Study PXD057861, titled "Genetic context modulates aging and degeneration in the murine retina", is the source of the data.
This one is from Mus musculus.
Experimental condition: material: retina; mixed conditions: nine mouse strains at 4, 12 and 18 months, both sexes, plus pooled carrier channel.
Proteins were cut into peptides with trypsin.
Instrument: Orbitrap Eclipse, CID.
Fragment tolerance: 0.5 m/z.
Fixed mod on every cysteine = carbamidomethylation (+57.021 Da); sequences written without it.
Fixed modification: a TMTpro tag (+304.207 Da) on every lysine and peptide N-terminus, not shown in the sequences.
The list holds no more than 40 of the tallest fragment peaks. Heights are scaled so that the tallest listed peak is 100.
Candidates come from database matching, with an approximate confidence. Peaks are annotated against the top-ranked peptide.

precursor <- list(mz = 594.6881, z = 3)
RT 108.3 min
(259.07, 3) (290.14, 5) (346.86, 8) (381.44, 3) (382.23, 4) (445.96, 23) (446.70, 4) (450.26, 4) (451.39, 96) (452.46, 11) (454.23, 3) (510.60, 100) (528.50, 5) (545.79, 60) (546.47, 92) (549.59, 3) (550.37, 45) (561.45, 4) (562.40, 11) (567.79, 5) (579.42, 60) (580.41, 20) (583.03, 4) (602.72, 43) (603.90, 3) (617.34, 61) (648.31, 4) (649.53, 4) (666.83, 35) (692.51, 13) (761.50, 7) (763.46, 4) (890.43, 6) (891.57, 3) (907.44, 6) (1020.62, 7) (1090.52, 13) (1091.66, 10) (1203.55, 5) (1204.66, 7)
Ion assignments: 290.14 = y2^2+; 346.86 = y3^2+; 382.23 = y4^2+; 445.96 = b5^2+; 446.70 = y5^2+; 451.39 = y1; 452.46 = y1 13C; 510.60 = b6^2+; 545.79 = b7^2+; 561.45 = y2-H2O; 562.40 = y2-NH3; 567.79 = y7^2+; 579.42 = y2; 580.41 = y2 13C; 602.72 = b8^2+; 648.31 = b3; 666.83 = b9^2+; 692.51 = y3; 761.50 = b4; 763.46 = y4; 890.43 = b5; 891.57 = b5 13C; 1090.52 = b7; 1091.66 = b7 13C
Leading candidate: LTELEEALQK, probability 99%
Monoisotopic mass: 1781.0432 Da
Error: -0.4 ppm
Explained intensity: 68%
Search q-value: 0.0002
Source protein: Keratin, type II cytoskeletal 5 (Krt5, Q922U2)
Precursor neutral mass: 1781.042 Da